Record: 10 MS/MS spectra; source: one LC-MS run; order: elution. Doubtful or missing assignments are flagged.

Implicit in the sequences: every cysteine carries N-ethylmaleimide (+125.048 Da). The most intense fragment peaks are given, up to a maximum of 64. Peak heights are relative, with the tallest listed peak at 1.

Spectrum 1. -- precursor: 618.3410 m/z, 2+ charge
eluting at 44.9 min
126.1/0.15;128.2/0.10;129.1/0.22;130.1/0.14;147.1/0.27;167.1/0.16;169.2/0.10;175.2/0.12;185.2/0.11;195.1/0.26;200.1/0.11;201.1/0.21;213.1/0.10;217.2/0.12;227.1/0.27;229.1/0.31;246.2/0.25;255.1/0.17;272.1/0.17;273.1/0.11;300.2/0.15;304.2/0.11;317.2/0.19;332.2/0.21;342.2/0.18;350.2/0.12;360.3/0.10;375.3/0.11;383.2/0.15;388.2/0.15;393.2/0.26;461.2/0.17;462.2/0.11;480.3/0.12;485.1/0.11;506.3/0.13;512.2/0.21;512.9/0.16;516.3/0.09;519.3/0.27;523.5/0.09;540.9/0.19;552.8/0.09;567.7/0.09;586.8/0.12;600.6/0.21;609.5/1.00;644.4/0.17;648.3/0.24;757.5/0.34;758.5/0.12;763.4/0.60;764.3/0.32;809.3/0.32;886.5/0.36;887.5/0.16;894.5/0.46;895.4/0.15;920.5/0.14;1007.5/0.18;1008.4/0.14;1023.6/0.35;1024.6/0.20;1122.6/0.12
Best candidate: [Acetyl]-LGHELQQAGLK (confidence 0.70)
Fragment ions:
147.1: y1
317.2: y3
388.2: y4
516.3: y5
644.4: y6
757.5: y7
886.5: y8
1023.6: y9
540.9: y10++
213.1: b2
350.2: b3
129.1: y1-H2O
300.2: y3-NH3
195.1: b2-H2O
332.2: b3-H2O
461.2: b4-H2O
128.2: a1
185.2: a2
609.5: precursor-H2O++
758.5: y7 isotope
887.5: y8 isotope
1024.6: y9 isotope

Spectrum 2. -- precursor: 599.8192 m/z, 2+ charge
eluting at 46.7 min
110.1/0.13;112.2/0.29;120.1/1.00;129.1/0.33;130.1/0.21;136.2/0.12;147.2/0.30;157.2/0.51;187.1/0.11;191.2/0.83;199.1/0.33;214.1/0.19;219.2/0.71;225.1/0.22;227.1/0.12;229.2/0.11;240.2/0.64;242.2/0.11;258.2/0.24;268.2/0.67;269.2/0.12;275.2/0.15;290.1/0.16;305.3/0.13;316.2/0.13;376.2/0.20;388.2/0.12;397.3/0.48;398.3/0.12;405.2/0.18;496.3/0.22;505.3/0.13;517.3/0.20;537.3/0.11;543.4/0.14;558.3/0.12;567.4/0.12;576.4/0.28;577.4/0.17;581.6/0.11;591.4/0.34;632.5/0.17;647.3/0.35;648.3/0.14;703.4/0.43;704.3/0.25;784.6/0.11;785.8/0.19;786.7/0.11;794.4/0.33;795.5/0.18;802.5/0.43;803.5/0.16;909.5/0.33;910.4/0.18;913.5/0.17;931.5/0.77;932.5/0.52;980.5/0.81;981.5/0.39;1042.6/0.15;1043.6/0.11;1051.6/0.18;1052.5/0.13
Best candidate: [Delta:H(2)C(2)]-IQEVADELQK (confidence 0.90)
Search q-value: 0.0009 | Species: Homo sapiens | Order taken from the database: I1-Q2
Fragment ions:
147.2: y1
275.2: y2
388.2: y3
517.3: y4
632.5: y5
703.4: y6
802.5: y7
931.5: y8
268.2: b2
397.3: b3
496.3: b4
567.4: b5
129.1: y1-H2O
258.2: y2-NH3
913.5: y8-H2O
1042.6: y9-NH3
794.4: b7-NH3
112.2: a1
240.2: a2
398.3: b3 isotope
704.3: y6 isotope
795.5: b7-NH3 isotope
803.5: y7 isotope
932.5: y8 isotope
1043.6: y9-NH3 isotope

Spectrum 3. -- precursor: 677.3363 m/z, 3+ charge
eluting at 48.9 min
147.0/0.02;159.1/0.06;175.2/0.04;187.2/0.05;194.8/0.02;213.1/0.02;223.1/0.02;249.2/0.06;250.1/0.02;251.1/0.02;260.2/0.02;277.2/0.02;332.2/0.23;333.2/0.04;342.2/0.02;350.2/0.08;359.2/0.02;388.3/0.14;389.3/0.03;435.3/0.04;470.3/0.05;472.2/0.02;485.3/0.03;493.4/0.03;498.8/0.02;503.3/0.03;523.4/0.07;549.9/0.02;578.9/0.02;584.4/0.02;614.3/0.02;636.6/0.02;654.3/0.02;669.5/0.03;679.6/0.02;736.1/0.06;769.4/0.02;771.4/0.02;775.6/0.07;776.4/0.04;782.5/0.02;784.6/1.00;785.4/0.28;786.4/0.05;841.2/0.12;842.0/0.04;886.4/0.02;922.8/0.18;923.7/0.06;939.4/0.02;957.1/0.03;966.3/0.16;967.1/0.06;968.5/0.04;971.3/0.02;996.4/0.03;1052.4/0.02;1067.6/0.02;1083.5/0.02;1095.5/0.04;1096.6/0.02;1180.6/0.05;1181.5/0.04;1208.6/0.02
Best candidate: VSYIPDEQIAQGPEN[Deamidated]GRR (confidence 0.90)
Molecular formula: C86H136N26O31 | Species: Homo sapiens | Order taken from the database: D6-I9, A10-E14, G16-R17
Fragment ions:
175.2: y1
388.3: y3
503.3: y4
493.4: y9++
736.1: y13++
784.6: y14++
841.2: y15++
922.8: y16++
966.3: y17++
187.2: b2
350.2: b3
968.5: y9-NH3
332.2: b3-H2O
159.1: a2
389.3: y3 isotope

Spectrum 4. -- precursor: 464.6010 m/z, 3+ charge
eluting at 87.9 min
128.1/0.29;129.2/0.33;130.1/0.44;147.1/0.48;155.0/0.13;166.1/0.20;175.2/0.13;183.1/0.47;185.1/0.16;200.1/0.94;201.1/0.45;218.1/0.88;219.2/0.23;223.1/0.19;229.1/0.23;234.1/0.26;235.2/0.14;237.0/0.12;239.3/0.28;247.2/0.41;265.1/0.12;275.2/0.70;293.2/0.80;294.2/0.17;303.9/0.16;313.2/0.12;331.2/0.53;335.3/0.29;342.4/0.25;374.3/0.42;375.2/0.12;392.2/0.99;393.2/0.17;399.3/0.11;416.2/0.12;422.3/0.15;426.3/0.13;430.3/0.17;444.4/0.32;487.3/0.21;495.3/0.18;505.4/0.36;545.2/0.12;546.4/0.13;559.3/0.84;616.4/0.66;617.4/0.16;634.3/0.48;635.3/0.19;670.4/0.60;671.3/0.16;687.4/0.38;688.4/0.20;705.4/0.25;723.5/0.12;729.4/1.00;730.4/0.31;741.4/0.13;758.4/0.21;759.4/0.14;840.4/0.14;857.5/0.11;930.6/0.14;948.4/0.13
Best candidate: [Acetyl]-IHVLEAQDLIAK (confidence 0.85)
Molecular formula: C63H106N16O19 | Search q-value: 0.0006 | Order taken from the database: I1-H2, D8-L9
Fragment ions:
147.1: y1
218.1: y2
331.2: y3
166.1: y3++
559.3: y5
687.4: y6
758.4: y7
293.2: b2
392.2: b3
505.4: b4
634.3: b5
705.4: b6
129.2: y1-H2O
200.1: y2-H2O
313.2: y3-H2O
426.3: y4-H2O
335.3: y6-H2O++
741.4: y7-NH3
275.2: b2-H2O
487.3: b4-H2O
616.4: b5-H2O
128.1: a1
444.4: y4 or y8++
393.2: b3 isotope
617.4: b5-H2O isotope
635.3: b5 isotope
688.4: y6 isotope

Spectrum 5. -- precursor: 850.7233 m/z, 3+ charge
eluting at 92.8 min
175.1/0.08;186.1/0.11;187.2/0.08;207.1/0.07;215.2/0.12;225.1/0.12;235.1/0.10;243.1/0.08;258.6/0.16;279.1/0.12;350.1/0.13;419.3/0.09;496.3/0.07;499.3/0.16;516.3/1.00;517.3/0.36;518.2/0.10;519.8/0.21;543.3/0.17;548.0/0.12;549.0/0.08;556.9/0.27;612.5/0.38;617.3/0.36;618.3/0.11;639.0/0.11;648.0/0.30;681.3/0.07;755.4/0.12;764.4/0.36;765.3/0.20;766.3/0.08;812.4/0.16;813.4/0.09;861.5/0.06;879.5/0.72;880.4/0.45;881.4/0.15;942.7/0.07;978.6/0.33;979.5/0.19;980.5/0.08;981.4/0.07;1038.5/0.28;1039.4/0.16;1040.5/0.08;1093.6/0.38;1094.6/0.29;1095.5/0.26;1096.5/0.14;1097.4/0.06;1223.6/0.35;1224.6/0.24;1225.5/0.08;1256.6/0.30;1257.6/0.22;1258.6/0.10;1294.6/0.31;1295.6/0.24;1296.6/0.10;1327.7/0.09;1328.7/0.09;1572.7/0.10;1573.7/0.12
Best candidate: [Acetyl]-VTYHPDGPEGQAYDVDFTPPFR (confidence 0.70)
Fragment ions:
175.1: y1
419.3: y3
516.3: y4
617.3: y5
764.4: y6
879.5: y7
978.6: y8
1093.6: y9
1256.6: y10
1327.7: y11
243.1: b2
543.3: b4
755.4: b6
812.4: b7
1038.5: b9
519.8: b9++
1223.6: b11
612.5: b11++
1294.6: b12
648.0: b12++
1572.7: b14
499.3: y4-NH3
225.1: b2-H2O
639.0: b12-H2O++
215.2: a2
517.3: y4 isotope
618.3: y5 isotope
765.3: y6 isotope
813.4: b7 isotope
880.4: y7 isotope
979.5: y8 isotope
1039.4: b9 isotope
1094.6: y9 isotope
1224.6: b11 isotope
1257.6: y10 isotope
1295.6: b12 isotope
1328.7: y11 isotope
1573.7: b14 isotope

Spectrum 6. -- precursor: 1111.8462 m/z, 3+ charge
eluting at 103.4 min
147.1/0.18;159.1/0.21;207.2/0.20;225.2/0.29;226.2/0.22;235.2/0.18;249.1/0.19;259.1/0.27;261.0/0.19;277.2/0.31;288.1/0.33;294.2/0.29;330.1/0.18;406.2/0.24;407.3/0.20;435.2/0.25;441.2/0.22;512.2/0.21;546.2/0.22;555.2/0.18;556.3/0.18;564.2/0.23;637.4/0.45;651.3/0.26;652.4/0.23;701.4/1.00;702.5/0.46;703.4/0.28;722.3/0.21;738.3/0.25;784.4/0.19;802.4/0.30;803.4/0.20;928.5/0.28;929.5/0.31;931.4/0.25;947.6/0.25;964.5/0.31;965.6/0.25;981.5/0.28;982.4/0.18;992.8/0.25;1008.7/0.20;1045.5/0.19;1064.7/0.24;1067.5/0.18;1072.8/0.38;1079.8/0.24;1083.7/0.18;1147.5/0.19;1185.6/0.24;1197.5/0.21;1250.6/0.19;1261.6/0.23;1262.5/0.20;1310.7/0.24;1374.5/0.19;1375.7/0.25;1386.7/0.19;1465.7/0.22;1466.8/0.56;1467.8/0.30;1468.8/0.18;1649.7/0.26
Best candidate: ASFEEASNQLIN[Deamidated]HIEQFLDTNETPYFM[Oxidation]K (confidence 0.50); alternatively ASFEEASNQLINHIEQFLDTN[Deamidated]ETPYFM[Oxidation]K (confidence 0.30)
Fragment ions, taking the likeliest candidate:
147.1: y1
294.2: y2
441.2: y3
701.4: y5
802.4: y6
931.4: y7
1045.5: y8
1261.6: y10
1649.7: y13
1072.8: y17++
1185.6: y19++
159.1: b2
435.2: b4
564.2: b5
722.3: b7
964.5: b9
277.2: y2-NH3
784.4: y6-H2O
288.1: b3-H2O
546.2: b5-H2O
702.5: y5 isotope
803.4: y6 isotope
1262.5: y10 isotope

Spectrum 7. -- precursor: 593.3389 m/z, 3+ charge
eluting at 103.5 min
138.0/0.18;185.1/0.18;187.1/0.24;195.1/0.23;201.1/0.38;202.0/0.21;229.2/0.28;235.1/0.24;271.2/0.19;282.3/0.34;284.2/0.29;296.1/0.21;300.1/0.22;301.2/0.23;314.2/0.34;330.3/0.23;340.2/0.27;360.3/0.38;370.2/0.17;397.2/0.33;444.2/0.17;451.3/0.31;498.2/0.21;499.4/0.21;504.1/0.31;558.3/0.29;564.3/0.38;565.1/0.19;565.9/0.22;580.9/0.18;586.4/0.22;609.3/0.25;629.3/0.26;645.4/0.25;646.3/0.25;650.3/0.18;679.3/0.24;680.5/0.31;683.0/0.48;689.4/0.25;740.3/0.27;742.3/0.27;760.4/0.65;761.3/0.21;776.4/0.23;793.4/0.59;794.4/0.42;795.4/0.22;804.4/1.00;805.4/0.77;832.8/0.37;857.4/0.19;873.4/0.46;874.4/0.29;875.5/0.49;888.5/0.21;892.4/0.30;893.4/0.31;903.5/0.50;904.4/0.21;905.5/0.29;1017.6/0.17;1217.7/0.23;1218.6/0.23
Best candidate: ISVIFSLEELKEIEK at M+1 (confidence 0.99)
Molecular formula: C82H137N17O26 | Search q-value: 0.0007 | Order taken from the database: E9-L10, K11-E12, I13-K15
Fragment ions:
195.1: y3++
646.3: y5
888.5: y7
1017.6: y8
340.2: y8+++
565.9: y9++
1217.7: y10
609.3: y10++
683.0: y11++
832.8: y14++
201.1: b2
300.1: b3
760.4: b7
282.3: b3-H2O
629.3: y5-NH3 or b6-H2O
761.3: b7 isotope

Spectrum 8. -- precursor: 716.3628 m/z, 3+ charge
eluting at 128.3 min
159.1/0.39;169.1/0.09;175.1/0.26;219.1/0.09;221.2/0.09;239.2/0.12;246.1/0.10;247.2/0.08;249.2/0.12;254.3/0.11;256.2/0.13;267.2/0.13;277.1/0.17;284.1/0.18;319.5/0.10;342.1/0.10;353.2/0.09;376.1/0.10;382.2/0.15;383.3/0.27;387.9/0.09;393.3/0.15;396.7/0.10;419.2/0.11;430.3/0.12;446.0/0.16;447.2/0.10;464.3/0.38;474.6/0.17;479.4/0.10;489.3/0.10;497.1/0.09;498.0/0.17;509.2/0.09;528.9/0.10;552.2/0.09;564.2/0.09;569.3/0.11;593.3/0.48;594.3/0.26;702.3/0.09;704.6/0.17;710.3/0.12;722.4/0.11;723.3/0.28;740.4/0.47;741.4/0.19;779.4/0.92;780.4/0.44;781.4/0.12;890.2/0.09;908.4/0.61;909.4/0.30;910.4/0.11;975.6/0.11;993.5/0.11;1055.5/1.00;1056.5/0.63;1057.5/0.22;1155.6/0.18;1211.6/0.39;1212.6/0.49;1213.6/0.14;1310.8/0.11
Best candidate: [Acetyl]-QIVWNGPVGVFEWEAFAR (confidence 0.85)
Molecular formula: C103H143N25O26 | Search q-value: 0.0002 | Order taken from the database: Q1-I2, N5-G6
Fragment ions:
175.1: y1
246.1: y2
393.3: y3
464.3: y4
593.3: y5
779.4: y6
908.4: y7
1055.5: y8
1211.6: y10
1310.8: y11
704.6: y12++
284.1: b2
383.3: b3
569.3: b4
740.4: b6
993.5: b9
497.1: b9++
267.2: b2-NH3
722.4: b6-H2O
723.3: b6-NH3
256.2: a2
159.1: immonium W
741.4: b6 isotope
780.4: y6 isotope
909.4: y7 isotope
1056.5: y8 isotope

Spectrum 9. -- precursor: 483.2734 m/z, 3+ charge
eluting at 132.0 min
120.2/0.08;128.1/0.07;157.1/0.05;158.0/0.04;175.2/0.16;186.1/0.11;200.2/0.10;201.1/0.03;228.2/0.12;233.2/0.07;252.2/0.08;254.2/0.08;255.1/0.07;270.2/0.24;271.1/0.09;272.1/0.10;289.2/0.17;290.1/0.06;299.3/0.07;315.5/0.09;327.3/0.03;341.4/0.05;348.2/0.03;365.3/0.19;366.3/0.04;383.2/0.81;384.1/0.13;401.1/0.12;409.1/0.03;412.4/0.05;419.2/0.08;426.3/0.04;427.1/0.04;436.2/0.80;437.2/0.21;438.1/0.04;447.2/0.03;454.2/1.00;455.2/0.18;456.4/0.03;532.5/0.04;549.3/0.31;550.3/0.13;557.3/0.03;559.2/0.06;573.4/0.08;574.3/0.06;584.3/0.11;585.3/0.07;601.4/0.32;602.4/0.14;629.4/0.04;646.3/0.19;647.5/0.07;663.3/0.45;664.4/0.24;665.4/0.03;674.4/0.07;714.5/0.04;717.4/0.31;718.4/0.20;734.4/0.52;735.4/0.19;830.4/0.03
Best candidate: [Acetyl]-LNLAFIANLFNR (confidence 0.90)
Molecular formula: C68H106N18O17 | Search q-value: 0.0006 | Species: Homo sapiens | Order taken from the database: L1-N2
Fragment ions:
175.2: y1
289.2: y2
436.2: y3
549.3: y4
663.3: y5
734.4: y6
270.2: b2
383.2: b3
454.2: b4
601.4: b5
714.5: b6
157.1: y1-H2O
272.1: y2-NH3
419.2: y3-NH3
646.3: y5-NH3
717.4: y6-NH3
830.4: y7-NH3
252.2: b2-H2O
365.3: b3-H2O
584.3: b5-NH3
128.1: a1
426.3: a4
573.4: a5
120.2: immonium F
384.1: b3 isotope
437.2: y3 isotope
455.2: b4 isotope
550.3: y4 isotope
602.4: b5 isotope
647.5: y5-NH3 isotope
664.4: y5 isotope
735.4: y6 isotope

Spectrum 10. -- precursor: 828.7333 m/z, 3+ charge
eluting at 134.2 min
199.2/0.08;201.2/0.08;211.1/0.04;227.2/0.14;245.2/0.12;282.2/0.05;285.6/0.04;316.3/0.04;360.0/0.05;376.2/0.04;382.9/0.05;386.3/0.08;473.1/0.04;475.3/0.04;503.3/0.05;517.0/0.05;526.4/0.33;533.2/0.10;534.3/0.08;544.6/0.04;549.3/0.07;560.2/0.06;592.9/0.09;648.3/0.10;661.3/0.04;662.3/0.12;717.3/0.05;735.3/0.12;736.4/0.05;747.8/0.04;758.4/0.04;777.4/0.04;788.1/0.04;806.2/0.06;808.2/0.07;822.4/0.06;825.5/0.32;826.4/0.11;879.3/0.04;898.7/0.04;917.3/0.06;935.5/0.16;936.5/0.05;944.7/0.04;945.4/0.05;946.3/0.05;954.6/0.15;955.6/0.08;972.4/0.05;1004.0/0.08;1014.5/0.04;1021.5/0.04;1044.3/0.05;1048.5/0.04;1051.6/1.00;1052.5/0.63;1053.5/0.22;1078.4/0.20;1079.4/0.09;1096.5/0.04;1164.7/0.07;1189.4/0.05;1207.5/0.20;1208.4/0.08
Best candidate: [Delta:H(2)C(2)]-VFIM[Oxidation]DSCDELIPEYLNFIR (confidence 0.85)
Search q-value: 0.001 | Order taken from the database: V1-I3, C7-D8, N16-R19
Fragment ions:
549.3: y4
662.3: y5
825.5: y6
954.6: y7
1051.6: y8
526.4: y8++
1164.7: y9
386.3: b3
533.2: b4
648.3: b5
735.3: b6
1078.4: b8
1207.5: b9
945.4: b7-H2O
245.2: a2
935.5: a7
736.4: b6 isotope
826.4: y6 isotope
955.6: y7 isotope
1052.5: y8 isotope
1079.4: b8 isotope
1208.4: b9 isotope

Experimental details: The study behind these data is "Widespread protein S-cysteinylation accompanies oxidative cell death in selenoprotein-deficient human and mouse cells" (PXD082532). Species in the dataset: Homo sapiens and Mus musculus. The sample: extract: in-gel tryptic digest. The protease here was trypsin. Fragmentation by HCD; spectra measured on Orbitrap Fusion Lumos. MS2 resolution: low (0.5 m/z tolerance).